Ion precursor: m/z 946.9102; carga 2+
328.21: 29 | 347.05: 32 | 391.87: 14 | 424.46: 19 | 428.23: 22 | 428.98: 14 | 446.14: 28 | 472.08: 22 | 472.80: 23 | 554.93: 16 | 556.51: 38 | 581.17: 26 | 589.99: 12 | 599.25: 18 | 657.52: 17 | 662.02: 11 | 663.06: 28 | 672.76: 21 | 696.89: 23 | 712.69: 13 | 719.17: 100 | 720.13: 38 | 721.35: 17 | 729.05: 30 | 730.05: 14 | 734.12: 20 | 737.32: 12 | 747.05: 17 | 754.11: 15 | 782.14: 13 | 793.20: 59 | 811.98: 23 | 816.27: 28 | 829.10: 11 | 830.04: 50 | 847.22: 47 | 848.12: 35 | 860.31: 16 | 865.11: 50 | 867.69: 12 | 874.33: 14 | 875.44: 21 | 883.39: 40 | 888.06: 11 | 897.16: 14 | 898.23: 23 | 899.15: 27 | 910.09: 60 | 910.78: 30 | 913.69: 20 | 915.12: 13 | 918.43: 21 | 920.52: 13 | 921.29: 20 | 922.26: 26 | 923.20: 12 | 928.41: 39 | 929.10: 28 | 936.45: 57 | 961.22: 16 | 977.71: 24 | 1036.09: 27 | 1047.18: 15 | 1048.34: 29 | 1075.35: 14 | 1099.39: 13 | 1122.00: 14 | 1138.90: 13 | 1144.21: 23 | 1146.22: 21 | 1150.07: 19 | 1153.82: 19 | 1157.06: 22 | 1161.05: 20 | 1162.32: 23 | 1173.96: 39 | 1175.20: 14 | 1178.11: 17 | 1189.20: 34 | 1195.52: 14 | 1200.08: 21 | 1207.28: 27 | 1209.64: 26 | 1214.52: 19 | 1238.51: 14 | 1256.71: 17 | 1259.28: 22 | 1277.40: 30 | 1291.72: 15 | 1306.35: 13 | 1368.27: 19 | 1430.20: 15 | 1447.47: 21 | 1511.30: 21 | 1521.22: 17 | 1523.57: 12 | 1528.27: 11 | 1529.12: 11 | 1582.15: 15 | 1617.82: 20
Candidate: ENEQDDSDIQGSEVATR [0.99]
Modified residues: none
Elemental formula: C73H117N23O36
Theoretical neutral mass: 1891.8032 Da
Share of listed intensity explained: 16%
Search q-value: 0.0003
From protein: Translation initiation factor IF-2, chloroplastic (KP509_23G059100, A0A8T2S2Y1)
Position in protein: 385-401
Order not fixed by the main ion series: E1-Q4, D8-I9, G11-E13, A15-R17
Ions assigned:
mz,ion
347.05,y3+
446.14,y4+
696.89,y13++
719.17,y7+
720.13,y7+ 13C
847.22,y8+
915.12,b8-H2O+
1075.35,y10+
1162.32,y11+
1277.40,y12+
1447.47,b13+

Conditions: Organism of origin: Ceratopteris richardii. Experimental condition: run type: fraction series; material: frond extract; extract: native extract, size exclusion chromatography. Enzymatic digestion was performed using trypsin. The instrument used was Orbitrap Fusion. Fragment masses are of low resolution, good to about 0.5 m/z.